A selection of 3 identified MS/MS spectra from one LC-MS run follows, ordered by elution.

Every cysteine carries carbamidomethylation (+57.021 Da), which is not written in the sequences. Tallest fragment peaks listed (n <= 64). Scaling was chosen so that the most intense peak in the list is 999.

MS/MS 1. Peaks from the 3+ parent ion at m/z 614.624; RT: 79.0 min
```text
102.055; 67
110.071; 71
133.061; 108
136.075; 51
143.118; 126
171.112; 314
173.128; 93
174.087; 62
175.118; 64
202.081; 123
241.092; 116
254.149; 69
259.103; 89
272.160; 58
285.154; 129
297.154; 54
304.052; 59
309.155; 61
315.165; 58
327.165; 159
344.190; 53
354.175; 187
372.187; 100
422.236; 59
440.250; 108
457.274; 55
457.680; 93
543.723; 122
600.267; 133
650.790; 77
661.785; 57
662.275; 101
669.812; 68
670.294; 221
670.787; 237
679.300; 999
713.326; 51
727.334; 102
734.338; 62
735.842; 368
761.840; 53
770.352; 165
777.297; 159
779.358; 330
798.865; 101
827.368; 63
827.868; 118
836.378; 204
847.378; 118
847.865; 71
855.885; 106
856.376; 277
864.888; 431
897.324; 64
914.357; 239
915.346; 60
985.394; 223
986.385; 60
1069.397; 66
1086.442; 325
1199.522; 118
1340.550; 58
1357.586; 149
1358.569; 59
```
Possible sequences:
1. LGNSIGTLTAHDRDEEN (confidence 99%)
Modifications: none; Explained intensity: 82%; Bonds covered: 13 of 16; From protein: Cadherin-17 (CDH17, Q12864); Observed mass: 1840.850 Da
Annotation: 133.061 [y1], 662.275 [y5], 777.297 [y6], 914.357 [y7], 457.680 [y7²⁺], 985.394 [y8], 1086.442 [y9], 543.723 [y9²⁺], 1199.522 [y10], 600.267 [y10²⁺], 650.790 [y11²⁺], 1357.586 [y12], 679.300 [y12²⁺], 735.842 [y13²⁺], 779.358 [y14²⁺], 836.378 [y15²⁺], 864.888 [y16²⁺], 171.112 [b2], 285.154 [b3], 372.187 [b4], 897.324 [y7-NH3], 670.294 [y12-H2O²⁺], 670.787 [y12-NH3²⁺], 727.334 [y13-NH3²⁺], 770.352 [y14-H2O²⁺], 827.368 [y15-H2O²⁺], 827.868 [y15-NH3²⁺], 855.885 [y16-H2O²⁺], 856.376 [y16-NH3²⁺], 354.175 [b4-H2O], 143.118 [a2], 344.190 [a4], 174.087 [internal-NS-CO], 202.081 [internal-NS], 241.092 [internal-GNS-H2O], 254.149 [internal-IGT-H2O], 259.103 [internal-GNS], 272.160 [internal-IGT], 297.154 [internal-NSI-H2O], 315.165 [internal-NSI], 102.055 [Imm-E], 110.071 [Imm-H]

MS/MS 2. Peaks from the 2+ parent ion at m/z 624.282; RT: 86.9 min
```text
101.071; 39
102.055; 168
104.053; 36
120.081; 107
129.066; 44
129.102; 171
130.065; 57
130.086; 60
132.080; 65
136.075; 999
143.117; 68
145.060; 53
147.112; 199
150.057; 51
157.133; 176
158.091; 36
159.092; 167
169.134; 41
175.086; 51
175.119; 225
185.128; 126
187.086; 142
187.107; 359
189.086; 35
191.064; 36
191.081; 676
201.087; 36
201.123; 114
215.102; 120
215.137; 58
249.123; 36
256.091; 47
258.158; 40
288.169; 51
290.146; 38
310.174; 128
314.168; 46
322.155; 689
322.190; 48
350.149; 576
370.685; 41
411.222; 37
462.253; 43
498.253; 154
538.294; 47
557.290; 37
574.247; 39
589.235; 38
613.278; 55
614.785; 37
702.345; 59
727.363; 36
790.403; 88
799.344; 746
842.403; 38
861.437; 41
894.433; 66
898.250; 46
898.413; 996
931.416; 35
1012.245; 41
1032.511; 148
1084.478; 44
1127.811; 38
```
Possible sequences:
1. YWVGEDSTYK (confidence 99%)
Modifications: none; Explained intensity: 57%; Bonds covered: 7 of 9; From protein: Large ribosomal subunit protein eL15 (RPL15, P61313); Observed mass: 1246.549 Da
Annotation: 147.112 [y1], 310.174 [y2], 411.222 [y3], 498.253 [y4], 613.278 [y5], 799.344 [y7], 898.413 [y8], 350.149 [b2], 129.102 [y1-H2O], 130.086 [y1-NH3], 322.155 [a2], 189.086 [internal-ST], 102.055 [Imm-E], 136.075 [Imm-Y], 159.092 [Imm-W]

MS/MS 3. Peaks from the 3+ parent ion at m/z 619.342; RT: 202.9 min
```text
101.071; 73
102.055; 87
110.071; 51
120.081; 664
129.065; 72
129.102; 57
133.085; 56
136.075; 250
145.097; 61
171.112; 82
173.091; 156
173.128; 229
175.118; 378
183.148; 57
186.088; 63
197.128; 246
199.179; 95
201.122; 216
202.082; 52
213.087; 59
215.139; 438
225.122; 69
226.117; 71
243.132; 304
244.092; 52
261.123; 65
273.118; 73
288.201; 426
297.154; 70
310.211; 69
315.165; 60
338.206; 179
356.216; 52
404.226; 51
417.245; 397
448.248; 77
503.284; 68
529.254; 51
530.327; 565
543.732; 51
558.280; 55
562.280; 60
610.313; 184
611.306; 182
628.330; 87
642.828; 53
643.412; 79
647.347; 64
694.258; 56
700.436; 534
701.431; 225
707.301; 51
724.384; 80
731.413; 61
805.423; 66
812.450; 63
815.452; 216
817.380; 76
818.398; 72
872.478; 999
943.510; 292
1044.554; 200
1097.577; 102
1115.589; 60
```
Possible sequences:
1. ELIANSLATAGDGLIELR (confidence 99%)
Modifications: none; Explained intensity: 72%; Bonds covered: 14 of 17; From protein: Prohibitin 1 (PHB1, P35232); Observed mass: 1855.004 Da
Annotation: 175.118 [y1], 288.201 [y2], 417.245 [y3], 530.327 [y4], 643.412 [y5], 700.436 [y6], 815.452 [y7], 872.478 [y8], 943.510 [y9], 1044.554 [y10], 1115.589 [y11], 243.132 [b2], 356.216 [b3], 628.330 [b6], 812.450 [b8], 1097.577 [y11-H2O], 225.122 [b2-H2O], 338.206 [b3-H2O], 610.313 [b6-H2O], 611.306 [b6-NH3], 724.384 [b7-NH3], 102.055 [a1], 215.139 [a2], 101.071 [internal-AG-CO], 129.065 [internal-AG], 145.097 [internal-AT-CO], 171.112 [internal-GL], 173.091 [internal-AT], 173.128 [internal-SL-CO], 186.088 [internal-AN], 201.122 [internal-SL], 202.082 [internal-NS], 244.092 [internal-AGD], 273.118 [internal-ANS], 297.154 [internal-NSL-H2O], 315.165 [internal-NSL]

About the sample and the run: The sample under study is from Homo sapiens. Sample details: material: colorectal tissue, microdissected cells (FFPE); clinical group: cancer. Peptides were fragmented with HCD.